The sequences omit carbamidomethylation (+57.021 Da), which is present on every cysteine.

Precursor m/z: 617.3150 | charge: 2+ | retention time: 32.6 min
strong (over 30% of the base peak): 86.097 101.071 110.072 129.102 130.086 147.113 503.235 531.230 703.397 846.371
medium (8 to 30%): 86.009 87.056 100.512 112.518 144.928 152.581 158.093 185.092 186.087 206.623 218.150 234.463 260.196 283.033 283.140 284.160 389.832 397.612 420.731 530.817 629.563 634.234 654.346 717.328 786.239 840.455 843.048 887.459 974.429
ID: [Gln->pyro-Glu]-QPGQHSVEQLK
Reliability: 0.99
Modified residues: cyclisation to pyroglutamate on the N-terminus; Elemental formula: C53H84N16O18; Calculated mass: 1232.6150 Da; Precursor error: +0.4 ppm; Explained intensity: 66%; Cleavages seen: 6 of 10; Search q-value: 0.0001; Organism: Sparus aurata
Annotation: Imm-L/I = 86.097; Imm-Q = 101.071; Imm-H = 110.072; y1-H2O = 129.102; y1-NH3 = 130.086; y1 = 147.113; int(GQ-CO) = 158.093; int(GQ) = 186.087; y2 = 260.196; int(PGQ) = 283.140; y7^2+ = 420.731; a5 = 503.235; b5 = 531.230; y6 = 703.397; b7 = 717.328; y7 = 840.455; b8 = 846.371; b9 = 974.429

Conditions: The sample was prepared from Sparus aurata. The sample: material: liver; trial: overcrowding; time: 54 days. The protease used was trypsin. Instrument: Q Exactive.